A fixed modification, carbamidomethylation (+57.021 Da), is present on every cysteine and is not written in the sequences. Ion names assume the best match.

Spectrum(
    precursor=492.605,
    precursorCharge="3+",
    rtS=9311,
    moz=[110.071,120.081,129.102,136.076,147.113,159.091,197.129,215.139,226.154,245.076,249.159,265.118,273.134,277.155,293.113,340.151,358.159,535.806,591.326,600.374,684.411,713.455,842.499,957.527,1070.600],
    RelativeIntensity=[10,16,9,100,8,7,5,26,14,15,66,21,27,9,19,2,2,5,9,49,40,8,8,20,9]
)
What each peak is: y1 = 147.113; y5 = 600.374; y6 = 713.455; y7 = 842.499; y8 = 957.527; y9 = 1070.600; y9^2 = 535.806; b2 = 277.155; y1-H2O = 129.102; y10-H2O^2 = 591.326; a2 = 249.159; internal PK = 226.154; internal DE = 245.076; internal YE-CO = 265.118; internal YE = 293.113; internal ELD-H2O = 340.151; internal ELD = 358.159; immonium Y = 136.076
Ranking:
- LYELDELPKLDK, almost certain, 99%
Elemental formula: C68H110N14O22
Calculated mass: 1474.7919 Da
Share of listed intensity explained: 74%
Bond coverage: 7 of 11
Neutral mass: 1474.793 Da

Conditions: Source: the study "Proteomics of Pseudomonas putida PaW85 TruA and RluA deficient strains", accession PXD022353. Origin (species): Pseudomonas putida KT2440. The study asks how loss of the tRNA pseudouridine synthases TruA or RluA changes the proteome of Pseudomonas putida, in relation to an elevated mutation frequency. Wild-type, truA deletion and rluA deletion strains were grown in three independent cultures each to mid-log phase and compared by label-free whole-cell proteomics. Sample conditions: strain: PaW85 (KT2440 isogenic); material: whole cells; genotype: wild type; medium: M9 glucose + casamino acids; time: mid-log phase. Protease for the digest: trypsin. These spectra were measured on LTQ Orbitrap XL.